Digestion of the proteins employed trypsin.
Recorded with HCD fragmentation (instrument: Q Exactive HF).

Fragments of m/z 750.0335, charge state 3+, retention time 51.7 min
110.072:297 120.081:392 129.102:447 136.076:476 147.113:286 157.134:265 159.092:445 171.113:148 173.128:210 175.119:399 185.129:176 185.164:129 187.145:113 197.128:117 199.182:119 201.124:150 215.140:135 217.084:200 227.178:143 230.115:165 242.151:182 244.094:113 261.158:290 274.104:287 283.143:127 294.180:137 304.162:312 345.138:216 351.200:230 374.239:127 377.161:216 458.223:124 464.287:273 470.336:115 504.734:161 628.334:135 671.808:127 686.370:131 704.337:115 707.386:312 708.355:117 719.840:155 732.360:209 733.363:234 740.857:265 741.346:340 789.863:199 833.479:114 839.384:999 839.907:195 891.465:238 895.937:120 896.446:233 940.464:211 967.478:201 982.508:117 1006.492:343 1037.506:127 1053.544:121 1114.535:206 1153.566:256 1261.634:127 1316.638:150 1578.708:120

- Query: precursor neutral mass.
  Taking the proton mass 1.00728 off the m/z and then multiplying by 3 gives 2247.079 Da.

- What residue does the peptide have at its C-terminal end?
  R = arginine.

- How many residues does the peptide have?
  Its length is 19 residues.

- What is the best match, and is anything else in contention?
  TDGALLVN(deam)AMFFKPHWDER
Assignment confidence: 0.98

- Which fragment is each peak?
  H immonium 110.072, F immonium 120.081, W immonium 159.092, y1 175.119, b2 217.084, int GAL 242.151, int DGA 244.094, b3 274.104, y2 304.162, b4 345.138, b5 458.223, y11^2 732.360, y12^2 789.863, y6 839.384, y14^2 895.937, y14^2 13C 896.446, y7 967.478, b18^2 1037.506, y8 1114.535, y9 1261.634, y12 1578.708